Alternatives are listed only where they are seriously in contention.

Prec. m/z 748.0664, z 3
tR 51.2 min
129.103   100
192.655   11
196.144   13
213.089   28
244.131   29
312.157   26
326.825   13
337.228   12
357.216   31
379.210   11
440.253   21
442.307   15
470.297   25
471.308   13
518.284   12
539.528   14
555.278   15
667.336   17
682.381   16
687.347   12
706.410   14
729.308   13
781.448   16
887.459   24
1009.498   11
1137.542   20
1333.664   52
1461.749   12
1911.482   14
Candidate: KDIIPDVKPVEFDEVIEEK
Estimated probability: 90%
Modifications: none
Elemental formula: C102H164N22O34
Calculated mass: 2241.1780 Da
Mass error: -0.3 ppm
Bonds covered: 8 of 18
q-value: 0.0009
Organism: Trichoplusia ni
Measured neutral mass: 2241.177 Da
Cleavage: one end was not made by the enzyme
Order not shown by the fragments: K1-D2, P5-D6, P9-V10, E11-V15, I16-K19
Ions assigned:
  518.284 y4
  1137.542 y9
  1333.664 y11
  667.336 y11++
  1461.749 y12
  244.131 b2
  357.216 b3
  470.297 b4
  682.381 b6
  781.448 b7
  129.103 y1-H2O
  442.307 a4
  312.157 int(PDV)
  440.253 int(PDVK)

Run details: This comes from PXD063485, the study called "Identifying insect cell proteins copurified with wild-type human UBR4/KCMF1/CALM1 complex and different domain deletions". In terms of species, the sample is from Trichoplusia ni. Experimental condition: strain: High Five cells; material: purified recombinant human UBR4/KCMF1/CALM1 complex with copurified insect proteins; extract: HisTrap affinity and size-exclusion purification. enzyme=trypsin. Spectra were recorded on Orbitrap Exploris 480 using HCD fragmentation.